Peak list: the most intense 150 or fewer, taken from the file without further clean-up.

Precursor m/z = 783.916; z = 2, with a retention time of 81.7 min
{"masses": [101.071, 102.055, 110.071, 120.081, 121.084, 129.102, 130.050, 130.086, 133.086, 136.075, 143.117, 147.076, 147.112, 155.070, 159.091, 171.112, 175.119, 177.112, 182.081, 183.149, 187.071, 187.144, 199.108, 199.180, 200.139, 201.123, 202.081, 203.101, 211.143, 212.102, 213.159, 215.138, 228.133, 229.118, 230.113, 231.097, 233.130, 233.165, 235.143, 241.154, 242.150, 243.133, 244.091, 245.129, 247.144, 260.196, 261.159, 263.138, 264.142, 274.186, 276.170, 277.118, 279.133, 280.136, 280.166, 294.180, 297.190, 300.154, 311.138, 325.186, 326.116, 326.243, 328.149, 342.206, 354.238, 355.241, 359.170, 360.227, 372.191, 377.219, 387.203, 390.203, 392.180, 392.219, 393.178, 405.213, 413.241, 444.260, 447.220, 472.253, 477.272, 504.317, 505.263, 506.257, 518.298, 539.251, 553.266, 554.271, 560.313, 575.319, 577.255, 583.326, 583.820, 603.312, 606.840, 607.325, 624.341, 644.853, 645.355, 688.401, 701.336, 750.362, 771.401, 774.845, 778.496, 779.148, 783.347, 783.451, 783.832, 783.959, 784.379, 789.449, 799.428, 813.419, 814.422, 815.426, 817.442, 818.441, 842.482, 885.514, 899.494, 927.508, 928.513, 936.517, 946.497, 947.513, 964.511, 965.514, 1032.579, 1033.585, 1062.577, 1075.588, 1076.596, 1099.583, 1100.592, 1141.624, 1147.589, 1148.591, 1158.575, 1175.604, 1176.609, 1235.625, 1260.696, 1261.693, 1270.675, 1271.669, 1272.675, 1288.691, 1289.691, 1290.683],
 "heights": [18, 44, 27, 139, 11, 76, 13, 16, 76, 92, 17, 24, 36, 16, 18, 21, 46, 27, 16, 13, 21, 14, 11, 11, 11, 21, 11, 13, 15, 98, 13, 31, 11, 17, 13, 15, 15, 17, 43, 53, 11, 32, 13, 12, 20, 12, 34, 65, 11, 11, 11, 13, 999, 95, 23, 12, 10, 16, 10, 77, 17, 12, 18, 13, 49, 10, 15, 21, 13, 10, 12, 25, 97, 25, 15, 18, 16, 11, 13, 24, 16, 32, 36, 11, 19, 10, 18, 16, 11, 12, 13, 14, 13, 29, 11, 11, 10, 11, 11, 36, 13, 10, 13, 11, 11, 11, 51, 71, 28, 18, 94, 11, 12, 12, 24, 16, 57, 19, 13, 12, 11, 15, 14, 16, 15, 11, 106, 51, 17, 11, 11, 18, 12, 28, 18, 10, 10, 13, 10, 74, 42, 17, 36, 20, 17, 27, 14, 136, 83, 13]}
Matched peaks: {"182.08": "y1+", "279.13": "y2+", "392.22": "y3+", "506.26": "y4+", "603.31": "y5+", "276.17": "b2+", "405.21": "b3+", "518.30": "b4+", "575.32": "b5+", "688.40": "b6+", "817.44": "b7+", "964.51": "b8+", "1175.60": "b10+", "1288.69": "b11+", "644.85": "b11++", "387.20": "b3-H2O+", "799.43": "b7-H2O+", "946.50": "b8-H2O+", "1158.58": "b10-NH3+", "1270.68": "b11-H2O+", "1271.67": "b11-NH3+", "377.22": "a3+", "789.45": "a7+", "936.52": "a8+", "1260.70": "a11+", "143.12": "int(LG-CO)", "171.11": "int(LG)", "183.15": "int(LP-CO)", "200.14": "int(NL-CO)", "211.14": "int(LP)", "212.10": "int(PN)", "215.14": "int(EL-CO)", "228.13": "int(NL)", "243.13": "int(EL)", "245.13": "int(FP)", "277.12": "int(FE)", "300.15": "int(ELG)", "325.19": "int(PNL)", "359.17": "int(FPN)", "372.19": "int(FEL-H2O)", "390.20": "int(FEL)", "413.24": "int(ELGL)", "447.22": "int(FELG)", "472.25": "int(FPNL)", "102.06": "Imm-E", "120.08": "Imm-F", "136.08": "Imm-Y", "121.08": "Imm-F isotope", "280.14": "y2+ isotope", "645.36": "b11++ isotope", "818.44": "b7+ isotope", "965.51": "b8+ isotope", "1176.61": "b10+ isotope", "1261.69": "a11+ isotope", "1272.68": "b11-NH3+ isotope", "1289.69": "b11+ isotope"}
Peptide call: KFELGLEFPNLPY - firm
PTMs: none | Molecular formula: C77H111N15O20 | Theoretical neutral mass: 1565.8130 Da | Bonds covered: 11 of 12 | Source protein: Glutathione S-transferase class-mu 26 kDa isozyme (P08515) | Residues: 45-57 | Organism: Schistosoma japonicum | Precursor neutral mass: 1565.817 Da | Termini: one end was not made by the enzyme | Order taken from the database: K1-F2

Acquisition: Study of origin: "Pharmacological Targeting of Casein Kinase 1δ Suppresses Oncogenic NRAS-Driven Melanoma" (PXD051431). This one is from Homo sapiens. The study asks how oncogenic NRAS Q61 mutants are stabilised in melanoma and identifies CK1δ and the deubiquitinase USP46 as regulators. Tandem affinity purification coupled to mass spectrometry was used to find interactors of FLAG-S-tagged NRAS Q61R and USP46, compared with an empty vector control, in melanoma cells. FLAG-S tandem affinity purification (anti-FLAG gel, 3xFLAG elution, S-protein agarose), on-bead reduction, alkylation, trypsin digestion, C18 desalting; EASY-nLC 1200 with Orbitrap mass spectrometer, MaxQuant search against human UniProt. Sample conditions: material: cells; treatment: bait: FLAG-S-USP46; extract: tandem affinity purification (anti-FLAG then S-protein). Cleavage enzyme: trypsin. Instrument used: Q Exactive. Fragmentation used: HCD.